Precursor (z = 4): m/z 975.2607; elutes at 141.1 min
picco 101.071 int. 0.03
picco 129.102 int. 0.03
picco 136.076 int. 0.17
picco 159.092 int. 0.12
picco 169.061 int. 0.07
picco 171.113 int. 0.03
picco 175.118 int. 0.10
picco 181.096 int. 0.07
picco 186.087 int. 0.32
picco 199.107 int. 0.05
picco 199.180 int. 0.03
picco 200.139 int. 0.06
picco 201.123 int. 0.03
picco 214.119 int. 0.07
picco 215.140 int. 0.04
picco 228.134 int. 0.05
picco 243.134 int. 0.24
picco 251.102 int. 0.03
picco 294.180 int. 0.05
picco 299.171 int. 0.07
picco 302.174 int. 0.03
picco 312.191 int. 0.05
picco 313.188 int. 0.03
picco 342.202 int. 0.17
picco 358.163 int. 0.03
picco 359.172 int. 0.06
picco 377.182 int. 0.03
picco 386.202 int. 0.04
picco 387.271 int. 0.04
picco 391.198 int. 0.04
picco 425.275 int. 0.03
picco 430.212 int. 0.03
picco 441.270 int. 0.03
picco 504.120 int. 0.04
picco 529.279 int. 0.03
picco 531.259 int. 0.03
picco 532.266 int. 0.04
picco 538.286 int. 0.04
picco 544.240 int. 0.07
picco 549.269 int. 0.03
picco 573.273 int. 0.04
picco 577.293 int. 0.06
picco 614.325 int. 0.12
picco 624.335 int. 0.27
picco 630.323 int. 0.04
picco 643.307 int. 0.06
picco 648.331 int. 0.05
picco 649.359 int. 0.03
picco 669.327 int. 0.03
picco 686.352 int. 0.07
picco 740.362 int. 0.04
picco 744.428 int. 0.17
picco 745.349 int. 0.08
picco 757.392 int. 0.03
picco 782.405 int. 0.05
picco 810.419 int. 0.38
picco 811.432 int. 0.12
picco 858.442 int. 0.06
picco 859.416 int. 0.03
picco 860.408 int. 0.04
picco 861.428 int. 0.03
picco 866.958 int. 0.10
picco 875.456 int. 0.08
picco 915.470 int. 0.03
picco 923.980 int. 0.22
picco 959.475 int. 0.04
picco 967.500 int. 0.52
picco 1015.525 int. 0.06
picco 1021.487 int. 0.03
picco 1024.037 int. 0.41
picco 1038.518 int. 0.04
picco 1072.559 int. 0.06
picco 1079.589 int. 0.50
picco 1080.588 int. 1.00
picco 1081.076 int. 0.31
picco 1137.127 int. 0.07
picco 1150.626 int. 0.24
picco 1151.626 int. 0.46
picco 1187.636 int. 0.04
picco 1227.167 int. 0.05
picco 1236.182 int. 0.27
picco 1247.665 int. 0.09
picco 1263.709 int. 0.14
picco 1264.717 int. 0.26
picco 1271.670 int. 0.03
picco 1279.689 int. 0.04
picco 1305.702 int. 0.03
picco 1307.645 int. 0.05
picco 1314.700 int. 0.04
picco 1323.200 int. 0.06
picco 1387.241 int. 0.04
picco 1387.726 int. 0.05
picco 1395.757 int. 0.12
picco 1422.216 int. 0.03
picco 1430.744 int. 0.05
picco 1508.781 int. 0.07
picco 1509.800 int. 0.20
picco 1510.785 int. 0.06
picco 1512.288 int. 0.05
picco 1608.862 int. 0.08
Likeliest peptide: GQISYVNLYSGASSPTILLSNIGVTDGIAFDWINRR
Match confidence: almost certain
Also possible: none in contention
Modified residues: none; Elemental formula: C175H273N47O54; Precursor error: +1.9 ppm; Matched intensity: 58%; Backbone bonds with an ion: 22 of 35; Protein: Low-density lipoprotein receptor-related protein 2 (Lrp2, A2ARV4); Organism: Mus musculus; Observed mass: 3897.014 Da; Residues the ladder does not order: G1-Q2, N7-L8, G11-A12, G23-D26, G27-D31, W32-R35
Annotation: immonium Q 101.071; immonium Y 136.076; immonium W 159.092; b2-NH3+ 169.061; int. IG 171.113; y1+ 175.118; int. PT-H2O 181.096; b2+ 186.087; int. PT 199.107; int. NL-CO 200.139; int. IS 201.123; int. VN 214.119; int. TI 215.140; int. NL 228.134; int. SY 251.102; int. PTI-H2O 294.180; b3+ 299.171; int. PTI 312.191; int. YVN 377.182; b4+ 386.202; int. NLY 391.198; int. PTIL 425.275; b5-H2O+ 531.259; b5+ 549.269; y10++ 624.335; b6-H2O+ 630.323; b6+ 648.331; y5+ 744.428; b7-NH3+ 745.349; y14++ 810.419; b8-NH3+ 858.442; y15++ 866.958; b8+ 875.456; y16-NH3++ 915.470; y16++ 923.980; y17++ 967.500; y18-NH3++ 1015.525; b9-NH3+ 1021.487; y18++ 1024.037; b9+ 1038.518; y19++ 1080.588; y20++ 1137.127; y21++ 1187.636; y22-H2O++ 1227.167; y22++ 1236.182; y10+ 1247.665; y23++ 1279.689; y24-NH3++ 1314.700; y24++ 1323.200; y26++ 1387.241; y27-NH3++ 1422.216; y27++ 1430.744; y28++ 1512.288

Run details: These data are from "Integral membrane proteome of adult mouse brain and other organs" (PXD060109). Source organism: Mus musculus. The sample: genotype: wild type; material: kidney; extract: integral membrane fraction (carbonate-extracted); time: adult. Digestion was done with trypsin.